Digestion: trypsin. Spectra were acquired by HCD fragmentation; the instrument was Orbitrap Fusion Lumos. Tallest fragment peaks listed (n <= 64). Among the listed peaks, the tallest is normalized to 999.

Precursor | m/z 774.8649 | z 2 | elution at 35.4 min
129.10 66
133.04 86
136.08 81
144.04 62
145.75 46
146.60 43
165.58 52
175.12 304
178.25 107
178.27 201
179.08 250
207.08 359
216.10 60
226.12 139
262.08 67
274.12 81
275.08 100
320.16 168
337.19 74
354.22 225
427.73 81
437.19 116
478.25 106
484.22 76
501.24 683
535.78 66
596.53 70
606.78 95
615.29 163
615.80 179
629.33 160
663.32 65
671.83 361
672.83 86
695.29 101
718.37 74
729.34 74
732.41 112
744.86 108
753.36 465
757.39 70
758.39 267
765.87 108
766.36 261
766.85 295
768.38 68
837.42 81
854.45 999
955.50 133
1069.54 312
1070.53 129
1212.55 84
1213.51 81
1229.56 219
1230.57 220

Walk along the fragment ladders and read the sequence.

Precursor record: m/z 774.8649 | charge 2+ | neutral mass 1547.715 Da.

y ladder, read from the C-terminal end, beginning with water plus a proton (19.018):
y1 175.12: +156.10 = R
y ion 501.24: +326.12 = possibly Y + Y
y ion 629.33: +128.09 = K
y ion 757.39: +128.06 = Q
y ion 854.45: +97.06 = P
y ion 955.50: +101.05 = T
y ion 1069.54: +114.04 = N
How far from the last y ion to MH+? 479.18 = a gap (residues unknown)

Start at 1.007 (a proton) and follow the b series from the N-terminus:
b1 207.08: +206.07 = Y with the terminal +43.01
b2 320.16: +113.08 = L/I

Across the two ladders, b 320.16 to the complement of y 1069.54: 160.03 = C(+57.02)

That gives (+43.01)-YLC(+57.02)NTPQK[gap 326.12]R; these steps do not settle the rest. L is written for L/I.

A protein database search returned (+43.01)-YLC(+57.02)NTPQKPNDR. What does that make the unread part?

326.12 = PND (calculated 326.123)
Its calculated mass is 1547.715 Da, and the precursor gives 1547.715.

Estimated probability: 0.90
Ion assignments:
Imm-C(cam) 133.04
Imm-Y 136.08
y1 175.12
a1 179.08
b1 207.08
internal NT 216.10
internal PQ 226.12
internal LC(+57.02) 274.12
internal C(+57.02)N 275.08
b2 320.16
internal PQK 354.22
y7++ 427.73
y4-NH3 484.22
y4 501.24
y10-NH3++ 606.78
y10++ 615.29
y5 629.33
y11-NH3++ 663.32
y11++ 671.83
y6 757.39
y7-NH3 837.42
y7 854.45
y8 955.50
y9 1069.54